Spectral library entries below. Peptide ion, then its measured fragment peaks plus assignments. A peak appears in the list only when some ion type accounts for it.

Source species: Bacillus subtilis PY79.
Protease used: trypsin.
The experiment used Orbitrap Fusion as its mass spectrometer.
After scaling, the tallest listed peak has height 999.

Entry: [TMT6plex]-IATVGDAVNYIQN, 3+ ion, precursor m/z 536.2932
mz=101.071 int=93 (Q immonium)
mz=133.061 int=237 (y1)
mz=136.076 int=347 (Y immonium)
mz=230.171 int=618 (cleaved tag)
mz=243.110 int=210 (y2-H2O)
mz=244.094 int=175 (y2-NH3)
mz=315.261 int=98 (a1)
mz=343.256 int=197 (b1)
mz=391.200 int=81 (NYI internal)
mz=414.293 int=262 (b2)
mz=497.331 int=281 (b3-H2O)
mz=515.341 int=670 (b3)
mz=596.400 int=118 (b4-H2O)
mz=614.410 int=254 (b4)
mz=671.432 int=150 (b5)
mz=786.459 int=999 (b6)
mz=857.496 int=733 (b7)
mz=956.559 int=153 (b8)
mz=1070.606 int=197 (b9)
Probability correct: 0.99

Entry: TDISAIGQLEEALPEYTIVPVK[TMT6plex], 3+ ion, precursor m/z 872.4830
mz=102.055 int=30 (E immonium)
mz=136.076 int=109 (Y immonium)
mz=169.134 int=52 (VP-CO internal)
mz=183.150 int=34 (LP-CO internal)
mz=187.144 int=25 (TI-CO internal)
mz=197.129 int=39 (VP internal)
mz=199.108 int=84 (PE-CO internal)
mz=211.144 int=23 (LP internal)
mz=215.139 int=36 (TI internal)
mz=217.082 int=33 (b2)
mz=227.103 int=201 (PE internal)
mz=230.171 int=229 (cleaved tag)
mz=243.134 int=32 (LE internal)
mz=299.172 int=28 (IGQ internal)
mz=330.167 int=25 (b3)
mz=376.277 int=458 (y1)
mz=390.167 int=79 (PEY internal)
mz=399.189 int=22 (b4-H2O)
mz=470.226 int=67 (b5-H2O)
mz=475.345 int=137 (y2)
mz=488.238 int=52 (b5)
mz=491.215 int=38 (PEYT internal)
mz=572.399 int=999 (y3)
mz=671.468 int=277 (y4)
mz=784.554 int=34 (y5)
mz=786.403 int=26 (b8)
mz=899.481 int=28 (b9)
mz=1228.610 int=25 (b12)
Probability correct: 0.99